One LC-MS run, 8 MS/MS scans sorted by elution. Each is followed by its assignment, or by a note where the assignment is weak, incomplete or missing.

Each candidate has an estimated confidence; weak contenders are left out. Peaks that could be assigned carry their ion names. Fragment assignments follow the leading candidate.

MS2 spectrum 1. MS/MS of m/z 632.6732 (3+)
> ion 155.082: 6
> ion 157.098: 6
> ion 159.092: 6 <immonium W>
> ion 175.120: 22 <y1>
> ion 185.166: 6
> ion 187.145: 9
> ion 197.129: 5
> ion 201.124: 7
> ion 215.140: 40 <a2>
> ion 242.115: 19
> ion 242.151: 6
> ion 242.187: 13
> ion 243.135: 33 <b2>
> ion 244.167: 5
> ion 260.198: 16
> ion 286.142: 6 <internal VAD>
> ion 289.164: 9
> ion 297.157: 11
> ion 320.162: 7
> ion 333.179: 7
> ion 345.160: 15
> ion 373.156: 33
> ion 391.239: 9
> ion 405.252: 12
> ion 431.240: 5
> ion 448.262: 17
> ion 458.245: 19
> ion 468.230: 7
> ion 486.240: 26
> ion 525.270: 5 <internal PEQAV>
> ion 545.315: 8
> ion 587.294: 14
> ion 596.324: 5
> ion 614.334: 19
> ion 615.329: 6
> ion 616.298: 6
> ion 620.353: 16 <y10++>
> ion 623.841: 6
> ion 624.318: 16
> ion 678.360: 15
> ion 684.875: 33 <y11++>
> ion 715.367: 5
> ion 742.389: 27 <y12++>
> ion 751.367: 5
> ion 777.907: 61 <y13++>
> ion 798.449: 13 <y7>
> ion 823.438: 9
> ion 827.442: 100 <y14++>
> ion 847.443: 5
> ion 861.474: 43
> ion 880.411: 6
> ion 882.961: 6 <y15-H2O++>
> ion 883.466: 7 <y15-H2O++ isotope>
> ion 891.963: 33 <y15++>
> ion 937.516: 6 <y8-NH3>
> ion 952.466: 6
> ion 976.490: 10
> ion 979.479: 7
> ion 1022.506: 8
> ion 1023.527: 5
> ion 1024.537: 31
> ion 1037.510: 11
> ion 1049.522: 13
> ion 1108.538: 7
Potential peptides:
1. LEVADEWVRPEQAVVR 99%
Precursor neutral mass: 1894.998 Da

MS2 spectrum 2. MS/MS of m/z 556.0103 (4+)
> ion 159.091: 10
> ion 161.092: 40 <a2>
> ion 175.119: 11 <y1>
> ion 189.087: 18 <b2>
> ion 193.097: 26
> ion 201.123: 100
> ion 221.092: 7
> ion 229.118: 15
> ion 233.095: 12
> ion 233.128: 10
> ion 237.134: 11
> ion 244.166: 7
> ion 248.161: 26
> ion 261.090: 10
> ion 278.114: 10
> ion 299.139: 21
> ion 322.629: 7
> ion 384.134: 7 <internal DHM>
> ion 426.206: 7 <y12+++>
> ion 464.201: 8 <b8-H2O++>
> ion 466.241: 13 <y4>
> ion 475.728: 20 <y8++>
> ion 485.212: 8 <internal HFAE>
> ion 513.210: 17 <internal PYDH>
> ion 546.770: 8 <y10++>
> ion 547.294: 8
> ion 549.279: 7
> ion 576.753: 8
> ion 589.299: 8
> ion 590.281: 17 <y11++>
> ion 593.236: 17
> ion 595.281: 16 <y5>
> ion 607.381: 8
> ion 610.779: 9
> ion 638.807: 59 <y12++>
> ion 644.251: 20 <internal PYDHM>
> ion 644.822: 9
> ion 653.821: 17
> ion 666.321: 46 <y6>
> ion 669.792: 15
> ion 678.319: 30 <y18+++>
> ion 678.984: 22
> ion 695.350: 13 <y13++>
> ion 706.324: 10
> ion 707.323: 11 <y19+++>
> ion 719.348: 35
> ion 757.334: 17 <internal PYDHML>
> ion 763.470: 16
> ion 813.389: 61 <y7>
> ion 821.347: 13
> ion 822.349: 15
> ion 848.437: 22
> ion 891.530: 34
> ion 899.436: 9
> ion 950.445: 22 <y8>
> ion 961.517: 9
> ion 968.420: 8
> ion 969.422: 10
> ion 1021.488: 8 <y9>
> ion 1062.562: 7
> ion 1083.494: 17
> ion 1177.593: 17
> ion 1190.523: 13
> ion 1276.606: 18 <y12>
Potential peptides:
1. TSPYDHMLPSAAHFAEYAGR 99%
Precursor neutral mass: 2220.012 Da

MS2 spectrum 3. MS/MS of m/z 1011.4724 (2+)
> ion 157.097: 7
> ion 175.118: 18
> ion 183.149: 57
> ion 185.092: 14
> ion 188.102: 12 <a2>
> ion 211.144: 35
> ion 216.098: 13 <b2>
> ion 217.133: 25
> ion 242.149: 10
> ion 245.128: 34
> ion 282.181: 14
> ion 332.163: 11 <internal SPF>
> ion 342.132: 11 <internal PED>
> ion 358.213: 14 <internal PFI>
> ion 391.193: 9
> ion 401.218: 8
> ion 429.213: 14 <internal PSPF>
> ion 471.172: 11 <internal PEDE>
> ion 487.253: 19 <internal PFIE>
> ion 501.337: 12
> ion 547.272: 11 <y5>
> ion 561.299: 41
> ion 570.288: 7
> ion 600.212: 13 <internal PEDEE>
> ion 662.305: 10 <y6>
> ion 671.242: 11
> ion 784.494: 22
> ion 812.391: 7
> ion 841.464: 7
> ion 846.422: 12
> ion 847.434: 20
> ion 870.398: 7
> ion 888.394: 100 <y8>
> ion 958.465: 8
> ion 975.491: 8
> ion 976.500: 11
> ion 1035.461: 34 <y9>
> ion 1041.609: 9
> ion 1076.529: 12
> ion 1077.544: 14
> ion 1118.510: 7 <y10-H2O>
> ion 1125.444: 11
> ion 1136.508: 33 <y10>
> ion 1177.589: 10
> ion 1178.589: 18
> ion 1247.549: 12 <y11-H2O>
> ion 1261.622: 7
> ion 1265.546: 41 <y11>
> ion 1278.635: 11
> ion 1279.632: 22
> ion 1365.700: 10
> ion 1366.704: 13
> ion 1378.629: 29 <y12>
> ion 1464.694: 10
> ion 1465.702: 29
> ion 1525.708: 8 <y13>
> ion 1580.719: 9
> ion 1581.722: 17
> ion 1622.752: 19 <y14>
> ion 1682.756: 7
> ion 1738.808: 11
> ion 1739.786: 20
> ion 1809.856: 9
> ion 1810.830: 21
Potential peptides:
1. NTPSPFIETFPEDEEAAK 99%
Precursor neutral mass: 2020.930 Da

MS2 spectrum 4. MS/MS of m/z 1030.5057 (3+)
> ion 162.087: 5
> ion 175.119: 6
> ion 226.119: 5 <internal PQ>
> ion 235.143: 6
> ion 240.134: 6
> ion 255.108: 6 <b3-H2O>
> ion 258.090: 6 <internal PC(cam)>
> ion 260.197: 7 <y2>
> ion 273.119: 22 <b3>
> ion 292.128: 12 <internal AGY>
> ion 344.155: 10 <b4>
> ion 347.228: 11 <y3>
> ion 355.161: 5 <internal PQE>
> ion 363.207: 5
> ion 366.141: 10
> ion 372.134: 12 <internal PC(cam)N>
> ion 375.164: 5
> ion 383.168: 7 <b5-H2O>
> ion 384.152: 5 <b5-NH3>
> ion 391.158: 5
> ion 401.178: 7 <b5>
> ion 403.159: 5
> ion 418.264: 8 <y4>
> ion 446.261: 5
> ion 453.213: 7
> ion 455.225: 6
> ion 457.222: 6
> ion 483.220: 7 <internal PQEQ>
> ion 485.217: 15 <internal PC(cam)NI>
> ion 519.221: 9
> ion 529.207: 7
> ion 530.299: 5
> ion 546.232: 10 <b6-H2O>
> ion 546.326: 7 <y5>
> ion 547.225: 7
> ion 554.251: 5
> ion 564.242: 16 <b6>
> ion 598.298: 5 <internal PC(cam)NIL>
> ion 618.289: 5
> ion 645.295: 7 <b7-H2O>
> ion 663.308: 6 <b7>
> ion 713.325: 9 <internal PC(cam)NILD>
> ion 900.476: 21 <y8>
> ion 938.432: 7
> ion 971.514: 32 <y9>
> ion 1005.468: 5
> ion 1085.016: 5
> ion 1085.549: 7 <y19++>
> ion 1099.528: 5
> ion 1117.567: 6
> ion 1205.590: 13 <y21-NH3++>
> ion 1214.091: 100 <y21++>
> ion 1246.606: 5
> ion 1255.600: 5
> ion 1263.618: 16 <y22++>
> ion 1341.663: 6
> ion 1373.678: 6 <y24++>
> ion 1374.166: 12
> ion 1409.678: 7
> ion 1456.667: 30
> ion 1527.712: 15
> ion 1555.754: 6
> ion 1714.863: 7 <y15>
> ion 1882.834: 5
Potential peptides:
1. SGQAGYVPC(cam)NILDETRLEDAPQEQASLK 90%
Precursor neutral mass: 3088.495 Da

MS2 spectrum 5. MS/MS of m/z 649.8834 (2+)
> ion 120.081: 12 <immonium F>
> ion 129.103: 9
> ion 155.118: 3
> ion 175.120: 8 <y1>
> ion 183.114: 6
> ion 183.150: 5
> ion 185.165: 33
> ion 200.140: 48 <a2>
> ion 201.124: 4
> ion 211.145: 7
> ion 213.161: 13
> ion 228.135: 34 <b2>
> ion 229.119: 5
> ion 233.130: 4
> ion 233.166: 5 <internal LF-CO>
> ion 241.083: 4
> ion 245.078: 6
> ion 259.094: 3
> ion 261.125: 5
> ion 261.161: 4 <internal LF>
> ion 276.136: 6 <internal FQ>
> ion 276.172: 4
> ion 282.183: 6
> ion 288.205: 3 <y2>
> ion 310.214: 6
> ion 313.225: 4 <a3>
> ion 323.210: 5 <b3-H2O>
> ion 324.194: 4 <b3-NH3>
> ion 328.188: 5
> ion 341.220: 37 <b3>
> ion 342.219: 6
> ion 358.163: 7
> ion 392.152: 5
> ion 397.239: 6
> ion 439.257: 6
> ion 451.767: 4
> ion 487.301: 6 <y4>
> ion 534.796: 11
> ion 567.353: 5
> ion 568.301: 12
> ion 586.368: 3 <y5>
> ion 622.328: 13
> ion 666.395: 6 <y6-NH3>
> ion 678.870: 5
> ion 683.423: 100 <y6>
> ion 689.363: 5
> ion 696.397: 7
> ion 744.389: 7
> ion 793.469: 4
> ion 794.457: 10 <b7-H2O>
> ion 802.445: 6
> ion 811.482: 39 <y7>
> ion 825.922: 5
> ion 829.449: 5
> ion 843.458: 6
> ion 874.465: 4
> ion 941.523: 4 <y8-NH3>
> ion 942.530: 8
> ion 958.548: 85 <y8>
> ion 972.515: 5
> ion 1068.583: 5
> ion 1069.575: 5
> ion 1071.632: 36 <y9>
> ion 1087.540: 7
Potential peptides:
1. NLLFQPVAQLR 99%
Precursor neutral mass: 1297.752 Da

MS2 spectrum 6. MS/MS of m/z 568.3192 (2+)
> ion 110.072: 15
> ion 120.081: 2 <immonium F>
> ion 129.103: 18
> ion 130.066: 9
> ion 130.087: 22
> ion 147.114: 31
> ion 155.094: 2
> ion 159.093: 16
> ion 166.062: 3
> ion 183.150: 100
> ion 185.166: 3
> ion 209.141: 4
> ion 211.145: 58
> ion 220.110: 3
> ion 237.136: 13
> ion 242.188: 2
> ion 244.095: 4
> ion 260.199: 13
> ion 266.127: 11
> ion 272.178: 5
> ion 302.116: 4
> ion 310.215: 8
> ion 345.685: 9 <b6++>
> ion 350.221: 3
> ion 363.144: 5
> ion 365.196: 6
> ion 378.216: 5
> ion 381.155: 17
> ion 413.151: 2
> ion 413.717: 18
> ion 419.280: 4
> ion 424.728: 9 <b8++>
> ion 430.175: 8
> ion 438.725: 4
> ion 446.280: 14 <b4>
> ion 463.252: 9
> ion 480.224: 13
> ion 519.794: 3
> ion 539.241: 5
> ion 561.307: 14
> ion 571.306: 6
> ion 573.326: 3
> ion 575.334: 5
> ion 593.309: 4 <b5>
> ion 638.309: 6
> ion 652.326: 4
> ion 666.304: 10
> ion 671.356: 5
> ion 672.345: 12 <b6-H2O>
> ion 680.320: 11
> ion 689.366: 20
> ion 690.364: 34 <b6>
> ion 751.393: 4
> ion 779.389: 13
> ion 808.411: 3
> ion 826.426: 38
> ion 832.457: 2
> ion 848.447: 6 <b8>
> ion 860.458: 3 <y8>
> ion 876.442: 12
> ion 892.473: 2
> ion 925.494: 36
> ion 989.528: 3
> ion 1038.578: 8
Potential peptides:
1. FKGLM(ox)PASLR 50%
Precursor neutral mass: 1134.624 Da

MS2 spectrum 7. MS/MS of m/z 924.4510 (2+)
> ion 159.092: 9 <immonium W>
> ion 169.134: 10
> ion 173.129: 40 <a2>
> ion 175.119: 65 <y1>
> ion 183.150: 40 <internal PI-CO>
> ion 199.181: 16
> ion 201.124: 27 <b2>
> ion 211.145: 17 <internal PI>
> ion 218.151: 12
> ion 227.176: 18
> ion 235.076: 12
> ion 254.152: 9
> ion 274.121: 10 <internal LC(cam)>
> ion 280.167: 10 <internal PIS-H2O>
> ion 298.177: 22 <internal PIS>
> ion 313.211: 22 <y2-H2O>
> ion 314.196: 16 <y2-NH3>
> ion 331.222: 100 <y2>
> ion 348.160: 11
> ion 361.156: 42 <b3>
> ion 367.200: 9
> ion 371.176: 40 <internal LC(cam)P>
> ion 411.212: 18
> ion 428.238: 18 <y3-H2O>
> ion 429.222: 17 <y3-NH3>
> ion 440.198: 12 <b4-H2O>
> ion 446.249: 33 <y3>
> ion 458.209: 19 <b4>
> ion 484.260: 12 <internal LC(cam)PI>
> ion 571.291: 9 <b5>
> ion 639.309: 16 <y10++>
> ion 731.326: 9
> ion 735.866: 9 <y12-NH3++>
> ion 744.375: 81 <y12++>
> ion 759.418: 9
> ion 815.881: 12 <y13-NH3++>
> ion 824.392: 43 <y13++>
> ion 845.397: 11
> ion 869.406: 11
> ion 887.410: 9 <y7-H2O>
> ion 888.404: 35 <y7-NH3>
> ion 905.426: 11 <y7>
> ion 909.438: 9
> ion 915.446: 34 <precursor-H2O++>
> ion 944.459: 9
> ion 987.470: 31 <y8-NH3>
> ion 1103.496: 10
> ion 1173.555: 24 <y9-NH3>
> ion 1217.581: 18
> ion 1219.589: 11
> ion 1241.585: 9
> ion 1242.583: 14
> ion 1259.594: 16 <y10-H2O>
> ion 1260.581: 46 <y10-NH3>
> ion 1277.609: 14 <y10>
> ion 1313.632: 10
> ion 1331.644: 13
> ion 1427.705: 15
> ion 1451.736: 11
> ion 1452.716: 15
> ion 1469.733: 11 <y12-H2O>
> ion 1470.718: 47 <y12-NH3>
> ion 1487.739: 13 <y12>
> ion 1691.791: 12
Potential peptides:
1. SLC(cam)PISWVSAWDDRR 99%
Precursor neutral mass: 1846.887 Da

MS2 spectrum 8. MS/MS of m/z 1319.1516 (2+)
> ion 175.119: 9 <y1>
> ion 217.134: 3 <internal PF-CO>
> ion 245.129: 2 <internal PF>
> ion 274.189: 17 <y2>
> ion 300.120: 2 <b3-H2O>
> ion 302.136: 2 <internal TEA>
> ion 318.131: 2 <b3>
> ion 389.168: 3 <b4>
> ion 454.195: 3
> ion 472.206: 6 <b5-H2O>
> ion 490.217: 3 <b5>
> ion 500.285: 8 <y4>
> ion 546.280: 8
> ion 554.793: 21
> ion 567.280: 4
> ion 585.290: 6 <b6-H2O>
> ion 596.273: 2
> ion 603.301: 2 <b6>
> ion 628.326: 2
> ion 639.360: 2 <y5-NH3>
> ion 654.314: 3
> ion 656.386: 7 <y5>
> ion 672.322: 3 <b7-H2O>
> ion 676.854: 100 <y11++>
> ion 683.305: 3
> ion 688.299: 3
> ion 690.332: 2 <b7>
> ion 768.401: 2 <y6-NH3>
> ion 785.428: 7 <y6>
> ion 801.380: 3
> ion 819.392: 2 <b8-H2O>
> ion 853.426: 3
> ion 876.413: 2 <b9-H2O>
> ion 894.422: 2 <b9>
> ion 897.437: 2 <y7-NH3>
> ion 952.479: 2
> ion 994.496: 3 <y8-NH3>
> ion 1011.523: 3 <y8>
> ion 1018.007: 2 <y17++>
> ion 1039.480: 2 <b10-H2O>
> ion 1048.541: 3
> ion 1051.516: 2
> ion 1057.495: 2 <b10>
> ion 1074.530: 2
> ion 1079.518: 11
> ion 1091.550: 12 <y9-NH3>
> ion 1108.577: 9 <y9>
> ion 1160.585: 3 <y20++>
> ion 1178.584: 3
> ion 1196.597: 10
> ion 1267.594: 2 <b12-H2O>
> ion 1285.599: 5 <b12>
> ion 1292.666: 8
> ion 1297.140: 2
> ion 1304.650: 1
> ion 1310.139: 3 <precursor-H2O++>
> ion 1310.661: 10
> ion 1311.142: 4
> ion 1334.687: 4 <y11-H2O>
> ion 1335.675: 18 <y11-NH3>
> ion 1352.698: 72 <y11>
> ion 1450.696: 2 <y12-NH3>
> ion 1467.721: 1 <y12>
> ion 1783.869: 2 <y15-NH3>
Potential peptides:
1. STEATLSFGYLDPFPPEERPEVR 99%
Precursor neutral mass: 2636.289 Da

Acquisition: Source species: Zalophus californianus. Proteomics of cerebrospinal fluid from stranded California sea lions to find candidate biomarkers of domoic acid toxicosis. Animals were grouped as acute toxicosis (n=8), chronic toxicosis (n=19) or no toxicosis (n=13), with 40 post-mortem CSF samples analysed label-free. Sample details: material: cerebrospinal fluid; setting: stranded animals in rehabilitation, collected post-mortem. Digestion protease: trypsin. The mass spectrometer was Orbitrap Fusion Lumos.